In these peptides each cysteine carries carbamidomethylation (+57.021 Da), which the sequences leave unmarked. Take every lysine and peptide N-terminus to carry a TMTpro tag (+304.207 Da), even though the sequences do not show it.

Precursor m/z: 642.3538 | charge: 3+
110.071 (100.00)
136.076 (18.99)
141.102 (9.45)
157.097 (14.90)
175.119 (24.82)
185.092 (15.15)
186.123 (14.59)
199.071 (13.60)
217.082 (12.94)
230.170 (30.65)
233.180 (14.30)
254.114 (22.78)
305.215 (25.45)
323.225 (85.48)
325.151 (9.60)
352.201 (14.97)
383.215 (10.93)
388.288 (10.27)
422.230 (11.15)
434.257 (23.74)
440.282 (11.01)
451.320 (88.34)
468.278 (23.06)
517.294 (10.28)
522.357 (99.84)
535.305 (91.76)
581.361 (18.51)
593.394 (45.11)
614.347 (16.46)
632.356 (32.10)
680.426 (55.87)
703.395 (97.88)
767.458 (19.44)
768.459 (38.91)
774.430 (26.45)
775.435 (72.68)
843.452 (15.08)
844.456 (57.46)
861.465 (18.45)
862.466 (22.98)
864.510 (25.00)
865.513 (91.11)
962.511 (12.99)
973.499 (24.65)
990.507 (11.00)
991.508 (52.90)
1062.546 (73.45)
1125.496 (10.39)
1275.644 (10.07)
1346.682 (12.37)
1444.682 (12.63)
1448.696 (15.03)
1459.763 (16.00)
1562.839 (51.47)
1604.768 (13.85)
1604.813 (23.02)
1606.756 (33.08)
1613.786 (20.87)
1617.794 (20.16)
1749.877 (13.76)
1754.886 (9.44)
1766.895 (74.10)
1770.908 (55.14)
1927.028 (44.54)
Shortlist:
#1 ETPAASEAPSSAAK (confidence 0.99)
Mods: only the fixed ones | Formula: C70[13C]14H139N17[15N]4O29 | Precursor mass error: -0.2 ppm | Bond coverage: 13 of 13 | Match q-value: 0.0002 | Organism: Rattus norvegicus
Peak assignments:
110.071 (100.00) "?"
136.076 (18.99) "?"
141.102 (9.45) "?"
157.097 (14.90) "?"
175.119 (24.82) "?"
185.092 (15.15) "?"
186.123 (14.59) "?"
199.071 (13.60) "?"
217.082 (12.94) "?"
230.170 (30.65) "?"
233.180 (14.30) "?"
254.114 (22.78) "?"
305.215 (25.45) "intact tag"
323.225 (85.48) "?"
325.151 (9.60) "?"
352.201 (14.97) "?"
383.215 (10.93) "?"
388.288 (10.27) "?"
422.230 (11.15) "?"
434.257 (23.74) "b1"
440.282 (11.01) "?"
451.320 (88.34) "y1"
468.278 (23.06) "y7++"
517.294 (10.28) "b2-H2O"
522.357 (99.84) "y2"
535.305 (91.76) "b2"
581.361 (18.51) "?"
593.394 (45.11) "y3"
614.347 (16.46) "b3-H2O"
632.356 (32.10) "b3"
680.426 (55.87) "y4"
703.395 (97.88) "b4"
767.458 (19.44) "y5"
768.459 (38.91) "?"
774.430 (26.45) "b5"
775.435 (72.68) "?"
843.452 (15.08) "b6-H2O"
844.456 (57.46) "?"
861.465 (18.45) "b6"
862.466 (22.98) "?"
864.510 (25.00) "y6"
865.513 (91.11) "?"
962.511 (12.99) "a7"
973.499 (24.65) "?"
990.507 (11.00) "b7"
991.508 (52.90) "?"
1062.546 (73.45) "?"
1125.496 (10.39) "?"
1275.644 (10.07) "?"
1346.682 (12.37) "?"
1444.682 (12.63) "?"
1448.696 (15.03) "?"
1459.763 (16.00) "?"
1562.839 (51.47) "?"
1604.768 (13.85) "?"
1604.813 (23.02) "?"
1606.756 (33.08) "?"
1613.786 (20.87) "?"
1617.794 (20.16) "?"
1749.877 (13.76) "?"
1754.886 (9.44) "?"
1766.895 (74.10) "?"
1770.908 (55.14) "?"
1927.028 (44.54) "?"

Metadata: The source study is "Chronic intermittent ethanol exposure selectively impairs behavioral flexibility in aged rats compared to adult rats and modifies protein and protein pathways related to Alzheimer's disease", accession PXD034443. Species: Rattus norvegicus. Sample conditions: material: hippocampus; time: young adult (8 weeks old at start); tmt mix: ethanol gavage and water gavage rats; fraction: 17. Digestion protease: trypsin. MS instrument: Q Exactive HF.